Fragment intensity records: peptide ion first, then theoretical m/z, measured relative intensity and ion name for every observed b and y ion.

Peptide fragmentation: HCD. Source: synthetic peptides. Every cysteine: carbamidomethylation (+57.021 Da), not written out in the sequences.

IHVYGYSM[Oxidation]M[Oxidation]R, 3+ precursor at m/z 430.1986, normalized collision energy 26
175.119 12 y1
235.099 5 y3++
251.150 48 b2
278.615 37 y4++
322.154 27 y2
350.219 26 b3
360.146 10 y5++
410.703 3 b7++
469.190 41 y3
470.189 8 y7++
513.282 10 b4
556.222 100 y4
570.303 98 b5
719.285 5 y5
733.367 32 b6
776.307 3 y6
820.399 2 b7

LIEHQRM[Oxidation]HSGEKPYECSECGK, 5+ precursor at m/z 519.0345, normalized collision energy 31
147.113 24 y1
204.134 48 y2
227.175 26 b2
290.623 6 y5++
364.165 100 y3
370.639 8 y6++
383.526 8 b9+++
493.208 37 y4
556.564 9 y14+++
565.218 28 y9++
580.240 97 y5
603.296 9 b10++
617.965 11 b15+++
629.266 16 y10++
657.610 16 y16+++
667.817 16 b11++
671.309 12 b16+++
700.296 45 y17+++
722.298 34 y12++
731.865 12 b12++
740.270 73 y6
743.333 7 b18+++
745.982 39 y18+++
765.814 32 y13++
788.997 16 y19+++
834.343 7 y14++
869.313 36 y7
1032.376 12 y8
1129.429 31 y9

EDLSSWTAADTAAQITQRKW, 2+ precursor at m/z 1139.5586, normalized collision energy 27
245.077 10 b2
333.192 12 y2
489.293 23 y3
718.399 51 y5
780.910 15 y14++
819.352 16 b7
831.484 22 y6
873.950 28 y15++
890.389 14 b8
917.466 31 y16++
959.542 35 y7
960.982 45 y17++
1017.524 100 y18++
1030.579 35 y8
1037.514 34 b19++
1076.453 18 b10
1101.616 19 y9
1202.664 63 y10
1317.691 35 y11
1388.728 56 y12
1459.765 36 y13
1560.813 36 y14

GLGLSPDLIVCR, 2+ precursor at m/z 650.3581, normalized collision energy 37
171.113 38 b2
175.119 13 y1
228.134 48 b3
335.150 11 y2
341.218 2 b4
428.250 4 b5
434.218 24 y3
436.737 12 y7++
480.253 1 y8++
547.302 21 y4
565.305 1 y10++
660.386 66 y5
775.413 23 y6
872.466 100 y7
959.498 66 y8
1072.582 4 y9
1129.603 17 y10

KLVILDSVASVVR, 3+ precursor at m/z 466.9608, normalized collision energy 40
175.119 26 y1
230.648 1 y4++
242.186 3 b2
266.166 1 y5++
274.187 14 y2
341.255 9 b3
341.729 1 b6++
373.256 16 y3
385.245 1 b7++
454.339 21 b4
460.288 55 y4
531.325 100 y5
567.423 11 b5
630.393 7 y6
682.450 11 b6
717.425 6 y7
769.482 12 b7
832.452 3 y8
868.550 2 b8
945.536 1 y9

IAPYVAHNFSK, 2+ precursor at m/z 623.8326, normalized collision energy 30
147.113 3 y1
185.128 6 b2
234.145 3 y2
282.181 1 b3
381.213 1 y3
401.714 2 y7++
445.245 1 b4
483.246 5 y8++
495.256 4 y4
531.772 100 y9++
544.313 1 b5
567.291 13 y10++
632.315 8 y5
703.352 17 y6
752.409 1 b7
802.421 21 y7
965.484 11 y8
1013.520 1 b9
1062.537 16 y9
1100.552 1 b10
1133.574 1 y10